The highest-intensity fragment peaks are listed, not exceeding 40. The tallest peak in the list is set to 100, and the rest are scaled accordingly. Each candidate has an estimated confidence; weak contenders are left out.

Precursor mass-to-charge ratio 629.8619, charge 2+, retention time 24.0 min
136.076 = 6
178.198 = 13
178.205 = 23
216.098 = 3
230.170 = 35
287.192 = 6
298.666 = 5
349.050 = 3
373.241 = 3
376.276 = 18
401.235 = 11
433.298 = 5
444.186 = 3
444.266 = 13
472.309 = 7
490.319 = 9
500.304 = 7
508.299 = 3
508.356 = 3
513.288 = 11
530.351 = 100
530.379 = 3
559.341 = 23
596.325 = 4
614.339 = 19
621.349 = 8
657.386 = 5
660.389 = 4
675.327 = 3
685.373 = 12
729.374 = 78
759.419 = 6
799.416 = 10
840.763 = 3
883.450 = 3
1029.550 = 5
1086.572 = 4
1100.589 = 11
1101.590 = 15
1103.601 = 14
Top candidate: [TMT6plex]-GNVNDPGK[TMT6plex]
Estimated probability: 99%
Molecular formula: C48[13C]8H93N13[15N]2O17; Mass error: +0.8 ppm; Intensity explained: 55%; Protein: 2-oxoisovalerate dehydrogenase subunit alpha, mitochondrial (Bckdha, P50136); Position in protein: 177-184; Taxon: Mus musculus; Observed mass: 1257.709 Da; Specificity: one end was not made by the enzyme; Residues the ladder does not order: N4-D5
Assignments: y1 = 376.276; y2 = 433.298; y3 = 530.351; y5 = 759.419; b1 = 287.192; b2 = 401.235; b3 = 500.304; b5 = 729.374; b7 = 883.450; a2 = 373.241; a3 = 472.309; precursor-NH3^2 = 621.349; intact tag = 230.170

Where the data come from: The sample material stems from Mus musculus. Sample conditions: run type: fraction series; material: liver; genotype: Hlcs floxed; time: 24 h fasted; tmt mix: eGFP-injected control and iCre-injected Hlcs liver knockout; fraction: 17. The digestion used trypsin. Run on Orbitrap Fusion Lumos, fragmented with HCD.